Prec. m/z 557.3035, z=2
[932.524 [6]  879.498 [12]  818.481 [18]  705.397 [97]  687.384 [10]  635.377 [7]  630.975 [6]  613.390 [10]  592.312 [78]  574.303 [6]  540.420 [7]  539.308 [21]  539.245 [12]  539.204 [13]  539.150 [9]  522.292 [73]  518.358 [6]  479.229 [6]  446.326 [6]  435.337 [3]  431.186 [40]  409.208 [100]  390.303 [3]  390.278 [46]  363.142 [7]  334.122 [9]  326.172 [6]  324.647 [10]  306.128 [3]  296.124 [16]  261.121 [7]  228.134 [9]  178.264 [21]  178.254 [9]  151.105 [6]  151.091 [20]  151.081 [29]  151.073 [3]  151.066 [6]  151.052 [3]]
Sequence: SFPFILLNY
Chance of being right: 99%
Close rivals: -
Calculated mass: 1112.5906 Da | Share of listed intensity explained: 58% | Source protein: Serine-protein kinase ATM (ATM, Q13315) | Residues: 1233-1241
Identified fragments: 228.13 [LN internal], 296.12 [y2], 409.21 [y3], 479.23 [b4], 522.29 [y4], 574.30 [b5-H2O], 592.31 [b5], 635.38 [y5], 687.38 [b6-H2O], 705.40 [b6], 818.48 [b7], 879.50 [y7], 932.52 [b8]

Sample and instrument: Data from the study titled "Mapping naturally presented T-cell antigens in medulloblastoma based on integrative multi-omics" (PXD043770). Biological source: Homo sapiens. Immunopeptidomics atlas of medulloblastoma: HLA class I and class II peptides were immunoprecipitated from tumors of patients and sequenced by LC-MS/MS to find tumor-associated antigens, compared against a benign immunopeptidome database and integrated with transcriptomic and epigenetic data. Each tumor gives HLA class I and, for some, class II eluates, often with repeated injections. Recorded for this sample: material: brain tumor tissue; clinical group: medulloblastoma; extract: HLA class I immunoprecipitation (W6/32). There was no protease digestion in this experiment. Setup: Orbitrap Fusion Lumos, CID.